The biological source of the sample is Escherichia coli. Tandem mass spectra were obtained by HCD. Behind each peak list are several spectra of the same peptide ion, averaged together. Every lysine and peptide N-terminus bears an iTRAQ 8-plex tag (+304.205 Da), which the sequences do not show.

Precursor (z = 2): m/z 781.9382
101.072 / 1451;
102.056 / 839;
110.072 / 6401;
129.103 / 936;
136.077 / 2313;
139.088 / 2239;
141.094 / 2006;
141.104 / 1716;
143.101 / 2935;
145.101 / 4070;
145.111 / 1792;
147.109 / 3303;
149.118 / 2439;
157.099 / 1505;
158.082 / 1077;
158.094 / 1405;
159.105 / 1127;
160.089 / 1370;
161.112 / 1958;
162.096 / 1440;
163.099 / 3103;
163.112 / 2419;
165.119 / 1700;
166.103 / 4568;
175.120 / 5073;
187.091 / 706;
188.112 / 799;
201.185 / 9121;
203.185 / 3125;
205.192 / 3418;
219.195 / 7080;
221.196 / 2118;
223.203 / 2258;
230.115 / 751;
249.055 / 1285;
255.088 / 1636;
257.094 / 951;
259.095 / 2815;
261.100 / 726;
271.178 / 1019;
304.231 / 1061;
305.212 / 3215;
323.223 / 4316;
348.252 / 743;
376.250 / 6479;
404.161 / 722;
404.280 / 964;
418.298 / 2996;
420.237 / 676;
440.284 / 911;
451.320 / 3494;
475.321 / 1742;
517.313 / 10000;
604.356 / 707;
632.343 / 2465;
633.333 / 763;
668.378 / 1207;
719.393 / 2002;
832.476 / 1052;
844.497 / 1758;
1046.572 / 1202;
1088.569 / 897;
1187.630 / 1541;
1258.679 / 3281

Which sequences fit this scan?
AVEDLVN[Deamidated]TQIR (prob. 99%)

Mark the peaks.
101.07: Imm-Q
102.06: Imm-E
158.09: y1-NH3
175.12: y1
271.18: y2-NH3
305.21: intact tag
348.25: a1
376.25: b1
475.32: b2
517.31: y4
604.36: b3
632.34: y5
719.39: b4
832.48: b5
844.50: y7
1046.57: b7
1088.57: y9
1187.63: y10

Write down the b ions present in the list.
b1, b2, b3, b4, b5 and b7.

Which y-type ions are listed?
y1, y4, y5, y7, y9 and y10.

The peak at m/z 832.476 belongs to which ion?
m/z 832.476 is labelled b5, which refers to the first 5 residues (AVEDL), charge 1+.

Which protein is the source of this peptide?
Alanine--tRNA ligase (alaS, P00957), residues 611 to 621.